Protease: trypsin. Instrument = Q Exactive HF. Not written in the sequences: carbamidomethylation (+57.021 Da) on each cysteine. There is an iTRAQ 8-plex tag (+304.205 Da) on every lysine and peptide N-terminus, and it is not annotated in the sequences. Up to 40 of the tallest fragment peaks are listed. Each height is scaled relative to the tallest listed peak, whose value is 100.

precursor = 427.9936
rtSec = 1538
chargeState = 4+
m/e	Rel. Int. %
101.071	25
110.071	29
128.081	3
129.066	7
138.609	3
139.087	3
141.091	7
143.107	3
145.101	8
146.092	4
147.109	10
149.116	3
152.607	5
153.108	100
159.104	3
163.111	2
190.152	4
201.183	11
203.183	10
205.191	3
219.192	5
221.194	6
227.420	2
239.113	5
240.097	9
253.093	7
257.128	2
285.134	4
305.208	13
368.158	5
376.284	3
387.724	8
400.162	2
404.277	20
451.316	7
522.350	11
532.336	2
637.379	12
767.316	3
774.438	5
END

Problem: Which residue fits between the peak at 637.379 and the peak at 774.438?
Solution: Here the gap is 137.059, a match for histidine (H) with its residue mass of 137.059.

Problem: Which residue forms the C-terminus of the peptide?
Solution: Lysine (K).

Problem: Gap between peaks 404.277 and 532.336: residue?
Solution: The gap amounts to 128.059; the matching residue is glutamine (Q) at residue mass 128.059.

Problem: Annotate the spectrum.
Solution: y1 +K (451.316) | y2 +A (522.350) | y3 +D (637.379) | y4 +H (774.438) | y4++ (387.724) | b1 +V (404.277) | b2 +Q (532.336) | a1 (376.284) | FHD internal (400.162) | immonium Q (101.071) | immonium H (110.071)

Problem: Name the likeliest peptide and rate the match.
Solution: VQQQFHDAK (prob. 99%)